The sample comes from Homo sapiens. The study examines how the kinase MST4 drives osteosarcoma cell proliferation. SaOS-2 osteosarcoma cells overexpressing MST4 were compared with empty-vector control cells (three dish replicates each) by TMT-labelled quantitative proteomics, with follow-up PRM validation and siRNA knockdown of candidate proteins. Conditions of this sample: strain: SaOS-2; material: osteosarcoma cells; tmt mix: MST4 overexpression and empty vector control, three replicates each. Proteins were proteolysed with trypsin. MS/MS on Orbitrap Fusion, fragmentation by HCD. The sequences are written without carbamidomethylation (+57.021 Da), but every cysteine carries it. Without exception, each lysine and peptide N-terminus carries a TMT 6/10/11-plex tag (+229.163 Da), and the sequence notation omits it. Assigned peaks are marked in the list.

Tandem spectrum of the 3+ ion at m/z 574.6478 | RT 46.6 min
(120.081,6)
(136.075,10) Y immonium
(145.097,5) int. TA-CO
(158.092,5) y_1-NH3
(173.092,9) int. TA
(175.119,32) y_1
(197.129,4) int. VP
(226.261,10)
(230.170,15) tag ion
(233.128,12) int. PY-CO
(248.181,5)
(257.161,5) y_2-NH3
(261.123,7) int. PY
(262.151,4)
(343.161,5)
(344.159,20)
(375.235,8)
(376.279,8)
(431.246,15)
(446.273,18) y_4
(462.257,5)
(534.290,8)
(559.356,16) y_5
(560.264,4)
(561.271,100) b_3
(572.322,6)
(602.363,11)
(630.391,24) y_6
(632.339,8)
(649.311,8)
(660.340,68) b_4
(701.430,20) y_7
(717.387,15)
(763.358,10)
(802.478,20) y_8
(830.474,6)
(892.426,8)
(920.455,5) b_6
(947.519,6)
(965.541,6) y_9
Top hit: SEDVPYTAALTAVR (prob. 0.99)
Molecular formula: C73[13C]4H125N18[15N]O25
Calculated mass: 1720.9199 Da
Matched intensity: 68%
Backbone bonds with an ion: 9 of 13
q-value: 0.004
Neutral mass: 1720.922 Da
Residues whose order the peaks leave open: S1-D3, T11-V13